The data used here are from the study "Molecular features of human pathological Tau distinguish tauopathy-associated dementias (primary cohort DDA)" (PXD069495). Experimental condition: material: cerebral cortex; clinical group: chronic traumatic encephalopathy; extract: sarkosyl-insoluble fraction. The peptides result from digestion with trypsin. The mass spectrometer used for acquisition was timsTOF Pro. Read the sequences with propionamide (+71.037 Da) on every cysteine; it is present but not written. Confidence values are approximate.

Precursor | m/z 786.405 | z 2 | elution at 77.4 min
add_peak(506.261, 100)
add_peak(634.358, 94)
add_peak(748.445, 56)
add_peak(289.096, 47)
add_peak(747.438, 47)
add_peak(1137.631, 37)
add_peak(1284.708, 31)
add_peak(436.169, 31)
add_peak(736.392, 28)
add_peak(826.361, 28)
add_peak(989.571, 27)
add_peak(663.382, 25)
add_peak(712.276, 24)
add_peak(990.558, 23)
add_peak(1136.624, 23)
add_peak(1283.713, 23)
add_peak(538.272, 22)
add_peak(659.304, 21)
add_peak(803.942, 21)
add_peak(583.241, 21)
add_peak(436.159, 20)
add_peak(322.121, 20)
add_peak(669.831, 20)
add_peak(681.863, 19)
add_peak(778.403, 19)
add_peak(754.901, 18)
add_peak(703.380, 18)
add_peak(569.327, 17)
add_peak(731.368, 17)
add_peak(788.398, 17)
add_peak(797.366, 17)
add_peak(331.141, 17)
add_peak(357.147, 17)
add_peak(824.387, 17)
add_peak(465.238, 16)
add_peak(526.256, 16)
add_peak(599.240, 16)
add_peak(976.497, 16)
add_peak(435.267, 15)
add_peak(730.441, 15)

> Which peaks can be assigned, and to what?
289.096: b2
322.121: int CF
436.169: b3
506.261: y4
583.241: b4
634.358: y5
712.276: b5
747.438: y6
989.571: y8
1136.624: y9
1283.713: y10
1284.708: y10 iso1

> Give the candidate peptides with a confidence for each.
NCFFEIIKPFDK
Certainty: high